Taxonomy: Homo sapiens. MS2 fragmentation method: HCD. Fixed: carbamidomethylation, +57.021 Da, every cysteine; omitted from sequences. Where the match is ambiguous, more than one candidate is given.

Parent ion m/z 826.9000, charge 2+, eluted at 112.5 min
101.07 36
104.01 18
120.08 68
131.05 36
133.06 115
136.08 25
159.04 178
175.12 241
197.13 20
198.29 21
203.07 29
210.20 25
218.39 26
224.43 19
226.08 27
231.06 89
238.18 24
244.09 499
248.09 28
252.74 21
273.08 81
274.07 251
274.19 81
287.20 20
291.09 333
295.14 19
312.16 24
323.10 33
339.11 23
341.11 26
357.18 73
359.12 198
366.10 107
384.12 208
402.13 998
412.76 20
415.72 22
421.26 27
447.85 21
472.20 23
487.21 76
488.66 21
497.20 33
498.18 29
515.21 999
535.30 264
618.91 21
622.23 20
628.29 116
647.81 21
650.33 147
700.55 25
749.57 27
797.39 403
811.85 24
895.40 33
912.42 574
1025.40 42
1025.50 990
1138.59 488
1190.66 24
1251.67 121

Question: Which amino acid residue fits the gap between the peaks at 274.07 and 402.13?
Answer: Observed 128.06, residue mass 128.06, matched to glutamine (Q).

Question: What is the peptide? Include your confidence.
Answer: (carb)-DDQLIIDFDNFVR
Confidence: 0.99

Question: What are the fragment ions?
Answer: b4+ 515.21, b3+ 402.13, y8+ 1025.50, y7+ 912.42, int. DQ 244.09, y9+ 1138.59, y6+ 797.39, y4+ 535.30, b2+ 274.07, y1+ 175.12, b3-H2O+ 384.12, b1+ 159.04, y5+ 650.33, y10+ 1251.67, b5+ 628.29, y2+ 274.19, a4+ 487.21, int. DQL 357.18, immonium F 120.08, immonium Q 101.07, a1+ 131.05, y7-NH3+ 895.40, b4-H2O+ 497.20, b4-NH3+ 498.18, y3+ 421.26

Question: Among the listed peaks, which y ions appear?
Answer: y1, y2, y3, y4, y5, y6, y7, y8, y9 and y10.